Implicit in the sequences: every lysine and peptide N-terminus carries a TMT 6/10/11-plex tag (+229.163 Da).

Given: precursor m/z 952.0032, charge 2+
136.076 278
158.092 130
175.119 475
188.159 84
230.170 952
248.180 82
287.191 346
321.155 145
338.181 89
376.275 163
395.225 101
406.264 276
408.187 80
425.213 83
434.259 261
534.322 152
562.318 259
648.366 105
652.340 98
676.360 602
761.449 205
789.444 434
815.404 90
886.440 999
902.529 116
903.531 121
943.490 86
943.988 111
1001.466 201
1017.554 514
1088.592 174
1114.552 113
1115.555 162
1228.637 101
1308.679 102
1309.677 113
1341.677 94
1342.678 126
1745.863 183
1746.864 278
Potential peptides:
- GFQNLIDAYGVASYR (firm)
Modified residues: only the fixed ones
Calculated monoisotopic mass: 1901.9839 Da
Bonds covered: 13 of 14
Taxon: Drosophila melanogaster
Precursor neutral mass: 1901.992 Da
Order not shown by the fragments: V11-A12
Peak labels: 886.440 is y8, 230.170 is tag ion, 676.360 is b4, 1017.554 is b7, 175.119 is y1, 789.444 is b5, 287.191 is b1, 136.076 is Y immonium, 406.264 is a2, 434.259 is b2, 562.318 is b3, 761.449 is a5, 1001.466 is y9, 1088.592 is b8, 534.322 is a3, 321.155 is y2-NH3, 158.092 is y1-NH3, 1342.678 is y12 13C, 903.531 is b6 13C, 902.529 is b6, 1309.677 is b10 13C, 1114.552 is y10, 943.988 is precursor-NH3 2+ 13C, 648.366 is a4, 1308.679 is b10, 652.340 is y6, 1341.677 is y12, 815.404 is y7, 338.181 is y2, 943.490 is precursor-NH3 2+, 425.213 is y3, 408.187 is y3-NH3

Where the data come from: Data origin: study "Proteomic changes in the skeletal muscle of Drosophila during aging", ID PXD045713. The specimen is from Drosophila melanogaster. The sample: run type: fraction series; strain: w1118; material: thorax (skeletal muscle), male; mixed conditions: age 1 week and 8 weeks; fraction: 7. The peptides result from digestion with trypsin. Run on Orbitrap Fusion, fragmented with HCD.